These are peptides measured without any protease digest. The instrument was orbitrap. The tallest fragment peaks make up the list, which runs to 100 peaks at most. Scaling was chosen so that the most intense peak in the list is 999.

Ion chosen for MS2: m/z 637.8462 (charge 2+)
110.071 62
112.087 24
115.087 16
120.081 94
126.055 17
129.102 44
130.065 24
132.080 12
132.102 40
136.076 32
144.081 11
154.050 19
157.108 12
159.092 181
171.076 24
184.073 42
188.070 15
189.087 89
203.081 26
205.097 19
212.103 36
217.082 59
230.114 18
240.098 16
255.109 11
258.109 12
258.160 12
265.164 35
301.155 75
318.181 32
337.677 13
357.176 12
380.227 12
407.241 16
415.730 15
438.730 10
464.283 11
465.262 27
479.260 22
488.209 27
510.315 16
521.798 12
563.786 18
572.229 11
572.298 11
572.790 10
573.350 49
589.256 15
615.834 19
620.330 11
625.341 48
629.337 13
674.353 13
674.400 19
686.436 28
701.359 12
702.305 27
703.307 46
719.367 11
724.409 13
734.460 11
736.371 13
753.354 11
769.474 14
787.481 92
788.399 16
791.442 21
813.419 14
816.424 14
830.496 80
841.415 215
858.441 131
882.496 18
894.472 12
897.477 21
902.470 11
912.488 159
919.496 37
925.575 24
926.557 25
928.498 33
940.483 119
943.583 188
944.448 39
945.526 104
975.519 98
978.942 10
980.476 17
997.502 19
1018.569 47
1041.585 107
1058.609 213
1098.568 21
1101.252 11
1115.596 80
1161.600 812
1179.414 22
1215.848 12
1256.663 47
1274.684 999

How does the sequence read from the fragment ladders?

The precursor ion (m/z 637.8462, charge 2+) has a neutral mass of 1273.678 Da.

The y series goes from the C-terminus, and its starting value is water plus a proton (19.018):
y1 132.102: +113.084 = L/I
y2 318.181: +186.079 = W
y4 573.350: +255.169 = a gap that may be R + V (this step gives no order)
y5 686.436: +113.086 = L/I
y6 787.481: +101.045 = T
y7 943.583: +156.102 = R
y8 1058.609: +115.026 = D
Gap between the last y ion and the whole peptide (MH+): 216.08 = a gap that may be C + L/I, or D + T, or E + S (this step gives no order)

b ions: N-terminus first, starting mass one proton (1.007):
b2 217.082: +216.075 = a gap that may be C + L/I, or D + T, or E + S (this step gives no order)
b4 488.209: +271.127 = a gap that may be D + R (this step gives no order)
b5 589.256: +101.047 = T
b7 858.441: +269.185 = a gap that may be L/I + R (this step gives no order)
From the final b ion to the full peptide (MH+, water subtracted): 398.23 = a stretch of undetermined residues

Between the cleavages of b 858.441 and y 573.350, by the precursor mass: 156.10 = R
Between the cleavages of b 858.441 and y 318.181, by the precursor mass: 99.07 = V

Result: <gap 216.075>DRTLRVWL, incomplete where a mass is shown. Each L may be isoleucine.

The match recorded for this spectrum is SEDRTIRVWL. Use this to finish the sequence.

The gap of 216.075 is SE, calculated 216.075.
Calculated mass 1273.678 Da; observed 1273.678 Da.

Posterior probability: 99%
Interpreted peaks:
- 132.102: y1 +L
- 318.181: y2 +W
- 573.350: y4 +RV
- 686.436: y5 +I
- 787.481: y6 +T
- 943.583: y7 +R
- 1058.609: y8 +D
- 217.082: b2 +SE
- 488.209: b4 +DR
- 589.256: b5 +T
- 858.441: b7 +IR
- 479.260: b8²⁺ +V
- 572.298: b9²⁺ +W
- 769.474: y6-H2O
- 925.575: y7-H2O
- 926.557: y7-NH3
- 1041.585: y8-NH3
- 572.229: b5-NH3
- 841.415: b7-NH3
- 940.483: b8-NH3
- 563.786: b9-NH3²⁺
- 189.087: a2
- 629.337: parent-NH3²⁺
- 1274.684: parent
- 112.087: imm R-NH3
- 159.092: imm W
Probable co-eluting peptide: QEVQERLNFL, charge 2, m/z 638.34; its peaks: b2 258.109, b3 357.176, y6 791.442, y7 919.496, b8 997.502, y8 1018.569